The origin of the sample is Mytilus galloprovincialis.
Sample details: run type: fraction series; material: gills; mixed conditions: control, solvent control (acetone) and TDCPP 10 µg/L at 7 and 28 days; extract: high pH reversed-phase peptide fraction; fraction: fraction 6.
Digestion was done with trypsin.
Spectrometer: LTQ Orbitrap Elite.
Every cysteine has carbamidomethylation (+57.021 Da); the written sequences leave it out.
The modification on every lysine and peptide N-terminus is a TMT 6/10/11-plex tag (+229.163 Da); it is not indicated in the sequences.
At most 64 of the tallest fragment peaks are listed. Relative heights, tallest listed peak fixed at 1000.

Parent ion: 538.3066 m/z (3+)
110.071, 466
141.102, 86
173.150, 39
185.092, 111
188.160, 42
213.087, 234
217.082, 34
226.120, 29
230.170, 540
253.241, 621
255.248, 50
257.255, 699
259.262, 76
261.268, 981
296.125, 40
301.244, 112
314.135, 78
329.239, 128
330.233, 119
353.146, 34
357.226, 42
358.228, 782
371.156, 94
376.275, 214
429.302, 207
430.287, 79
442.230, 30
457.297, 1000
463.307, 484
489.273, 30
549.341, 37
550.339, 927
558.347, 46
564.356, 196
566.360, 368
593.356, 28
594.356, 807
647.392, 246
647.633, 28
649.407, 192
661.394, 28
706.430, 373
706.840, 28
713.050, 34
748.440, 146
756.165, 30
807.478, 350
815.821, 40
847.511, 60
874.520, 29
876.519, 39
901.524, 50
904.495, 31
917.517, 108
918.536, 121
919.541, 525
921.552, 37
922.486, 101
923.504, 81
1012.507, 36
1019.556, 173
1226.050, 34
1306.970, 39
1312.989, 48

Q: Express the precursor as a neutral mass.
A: 1611.898 Da [(m/z − 1.00728) × 3].

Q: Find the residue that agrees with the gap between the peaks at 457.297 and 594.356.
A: It works out to 137.059, which fits histidine (H) (residue mass 137.059).

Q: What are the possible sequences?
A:
1) QVHPDTGVSSK [99%]

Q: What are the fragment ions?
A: 457.297 -> b2+, 550.339 -> y3+, 594.356 -> b3+, 358.228 -> b1+, 230.170 -> intact tag, 463.307 -> y2+, 110.071 -> imm H, 706.430 -> y5+, 566.360 -> a3+, 807.478 -> y6+, 213.087 -> int(PD), 376.275 -> y1+, 429.302 -> a2+, 649.407 -> y4+, 1019.556 -> y8+, 330.233 -> a1+, 185.092 -> int(PD-CO), 371.156 -> int(PDTG), 314.135 -> int(PDT), 296.125 -> int(PDT-H2O), 217.082 -> int(DT), 904.495 -> y7-H2O+

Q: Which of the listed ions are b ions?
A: b1, b2 and b3.

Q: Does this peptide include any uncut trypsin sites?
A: Count: 0.

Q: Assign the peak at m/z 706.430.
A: Ion: y5+. m/z: 706.430. Corresponds to the last 5 residues (GVSSK), charge 1+.

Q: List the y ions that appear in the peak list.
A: y1, y2, y3, y4, y5, y6 and y8.